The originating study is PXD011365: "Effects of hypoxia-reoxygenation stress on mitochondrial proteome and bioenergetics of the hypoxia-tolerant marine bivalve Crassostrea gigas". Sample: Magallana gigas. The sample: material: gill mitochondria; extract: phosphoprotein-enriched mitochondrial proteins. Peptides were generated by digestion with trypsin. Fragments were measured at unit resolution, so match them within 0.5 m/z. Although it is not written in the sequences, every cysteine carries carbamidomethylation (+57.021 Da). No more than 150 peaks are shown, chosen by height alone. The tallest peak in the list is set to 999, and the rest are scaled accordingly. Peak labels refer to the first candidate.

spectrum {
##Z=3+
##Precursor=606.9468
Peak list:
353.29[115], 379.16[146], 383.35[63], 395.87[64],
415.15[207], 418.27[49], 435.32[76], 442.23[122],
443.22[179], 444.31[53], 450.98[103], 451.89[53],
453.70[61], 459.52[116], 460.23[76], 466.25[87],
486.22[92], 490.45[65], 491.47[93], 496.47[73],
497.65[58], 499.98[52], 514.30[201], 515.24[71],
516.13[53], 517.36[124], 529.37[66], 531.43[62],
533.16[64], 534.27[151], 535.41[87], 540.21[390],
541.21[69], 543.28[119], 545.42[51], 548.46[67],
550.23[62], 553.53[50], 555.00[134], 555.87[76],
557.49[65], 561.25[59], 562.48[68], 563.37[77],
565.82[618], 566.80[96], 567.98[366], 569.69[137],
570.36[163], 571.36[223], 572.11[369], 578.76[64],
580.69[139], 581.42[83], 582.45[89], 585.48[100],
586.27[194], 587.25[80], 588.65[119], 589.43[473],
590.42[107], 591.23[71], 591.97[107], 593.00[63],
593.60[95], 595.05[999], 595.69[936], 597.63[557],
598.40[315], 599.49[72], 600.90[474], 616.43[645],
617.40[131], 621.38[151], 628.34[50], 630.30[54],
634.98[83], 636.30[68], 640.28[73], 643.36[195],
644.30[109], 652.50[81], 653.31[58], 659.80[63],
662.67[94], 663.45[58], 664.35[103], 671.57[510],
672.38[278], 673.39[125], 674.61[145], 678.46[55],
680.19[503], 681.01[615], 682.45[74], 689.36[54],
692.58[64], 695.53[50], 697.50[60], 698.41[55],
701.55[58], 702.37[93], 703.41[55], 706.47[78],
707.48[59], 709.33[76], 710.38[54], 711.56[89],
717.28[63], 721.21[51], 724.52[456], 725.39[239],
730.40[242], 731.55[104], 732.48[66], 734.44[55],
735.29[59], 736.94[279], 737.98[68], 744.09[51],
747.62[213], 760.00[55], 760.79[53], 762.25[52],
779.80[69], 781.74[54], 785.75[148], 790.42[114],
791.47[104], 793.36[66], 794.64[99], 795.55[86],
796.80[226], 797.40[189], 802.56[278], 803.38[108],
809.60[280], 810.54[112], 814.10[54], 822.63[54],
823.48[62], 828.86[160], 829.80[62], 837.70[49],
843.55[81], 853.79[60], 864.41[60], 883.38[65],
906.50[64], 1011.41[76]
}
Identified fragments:
514.30 y4
643.36 y5
790.42 y6
517.36 y8(2+)
565.82 y9(2+)
616.43 y10(2+)
680.19 y11(2+)
736.94 y12(2+)
802.56 y13(2+)
460.23 b4
689.36 b6
442.23 b4-H2O or b8-H2O(2+)
600.90 precursor-H2O(3+)
Proposed peptides:
#1 QSMIQTPDQFEMAHR: 99%
PTMs: none | Chemical formula: C76H119N23O25S2 | Error: -0.2 ppm | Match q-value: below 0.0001 | Measured neutral mass: 1817.819 Da